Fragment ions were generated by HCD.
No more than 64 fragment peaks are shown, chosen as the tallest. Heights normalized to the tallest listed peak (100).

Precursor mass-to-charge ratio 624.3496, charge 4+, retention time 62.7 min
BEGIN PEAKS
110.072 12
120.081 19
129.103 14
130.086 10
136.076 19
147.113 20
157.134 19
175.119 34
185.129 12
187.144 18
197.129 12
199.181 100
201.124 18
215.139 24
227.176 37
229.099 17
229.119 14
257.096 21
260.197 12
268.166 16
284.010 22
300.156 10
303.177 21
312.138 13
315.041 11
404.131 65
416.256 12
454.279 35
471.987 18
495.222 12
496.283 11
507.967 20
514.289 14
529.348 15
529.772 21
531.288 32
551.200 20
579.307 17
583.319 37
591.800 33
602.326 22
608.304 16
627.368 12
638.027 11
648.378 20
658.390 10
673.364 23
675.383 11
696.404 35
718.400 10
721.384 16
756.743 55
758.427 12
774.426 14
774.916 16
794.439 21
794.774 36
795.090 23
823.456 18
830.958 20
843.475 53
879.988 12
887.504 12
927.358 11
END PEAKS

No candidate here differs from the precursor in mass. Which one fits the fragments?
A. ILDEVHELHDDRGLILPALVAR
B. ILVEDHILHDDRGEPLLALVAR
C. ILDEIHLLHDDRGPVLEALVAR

Candidate C, ILDEIHLLHDDRGPVLEALVAR. Ion matches (b and y): 7 for A, 5 for B and 13 for C.

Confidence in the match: secure, 99%
Peaks accounted for: 110.072 = Imm-H; 175.119 = y1; 199.181 = a2; 227.176 = b2; 495.222 = internal DEIH; 529.348 = y5; 648.378 = y12 2+; 658.390 = y6; 675.383 = y18 3+; 718.400 = y19 3+; 721.384 = b6; 756.743 = y20 3+; 774.426 = y14 2+; 794.439 = y21 3+; 794.774 = y21 3+ M+1; 830.958 = y15 2+; 887.504 = y16 2+